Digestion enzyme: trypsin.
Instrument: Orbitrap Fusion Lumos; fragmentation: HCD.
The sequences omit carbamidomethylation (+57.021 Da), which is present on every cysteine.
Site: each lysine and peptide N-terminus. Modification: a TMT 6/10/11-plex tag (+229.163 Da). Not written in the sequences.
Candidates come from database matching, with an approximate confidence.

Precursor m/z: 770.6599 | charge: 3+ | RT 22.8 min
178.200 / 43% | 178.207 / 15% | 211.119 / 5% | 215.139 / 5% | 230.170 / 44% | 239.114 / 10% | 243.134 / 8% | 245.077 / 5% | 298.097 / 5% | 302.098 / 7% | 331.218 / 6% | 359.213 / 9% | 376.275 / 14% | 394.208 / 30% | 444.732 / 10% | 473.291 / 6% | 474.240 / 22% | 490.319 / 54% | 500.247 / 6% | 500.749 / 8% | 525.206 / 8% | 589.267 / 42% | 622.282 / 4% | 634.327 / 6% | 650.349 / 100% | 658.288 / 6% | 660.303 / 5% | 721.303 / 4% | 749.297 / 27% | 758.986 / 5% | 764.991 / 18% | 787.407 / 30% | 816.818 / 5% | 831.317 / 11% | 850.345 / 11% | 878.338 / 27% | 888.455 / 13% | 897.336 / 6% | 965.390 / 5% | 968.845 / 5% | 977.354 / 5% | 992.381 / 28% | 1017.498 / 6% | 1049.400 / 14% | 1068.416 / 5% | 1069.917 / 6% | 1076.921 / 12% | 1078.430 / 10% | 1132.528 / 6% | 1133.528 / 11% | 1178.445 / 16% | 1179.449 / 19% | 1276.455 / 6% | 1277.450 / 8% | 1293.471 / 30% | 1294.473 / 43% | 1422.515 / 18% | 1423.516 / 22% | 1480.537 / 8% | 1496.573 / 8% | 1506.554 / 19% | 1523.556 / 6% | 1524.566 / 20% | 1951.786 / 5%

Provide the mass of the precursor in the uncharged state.
Neutral mass: 2308.958 Da; formula: (m/z − 1.00728) × 3.

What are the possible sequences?
EDDCENGEDETHCNK
Conf.: 99%

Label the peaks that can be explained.
376.275: y1
490.319: y2
650.349: y3
787.407: y4
394.208: y4²⁺
888.455: y5
444.732: y5²⁺
1017.498: y6
1132.528: y7
359.213: b1
474.240: b2
589.267: b3
749.297: b4
878.338: b5
992.381: b6
1049.400: b7
1178.445: b8
1293.471: b9
1422.515: b10
1523.556: b11
473.291: y2-NH3
500.247: y6-H2O²⁺
622.282: y8-H2O²⁺
1276.455: b9-NH3
331.218: a1
721.303: a4
850.345: a5
764.991: precursor-NH3³⁺
211.119: TH-CO internal
239.114: TH internal
245.077: ED internal
298.097: HC internal
302.098: GED internal
230.170: whole tag
1179.449: b8 13C
1277.450: b9-NH3 13C
1294.473: b9 13C
1423.516: b10 13C

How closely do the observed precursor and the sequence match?
The m/z should be 770.6599 in theory, so the error is 0.0 ppm.

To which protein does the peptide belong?
Prolow-density lipoprotein receptor-related protein 1 (Lrp1, Q91ZX7), residues 2719 to 2733.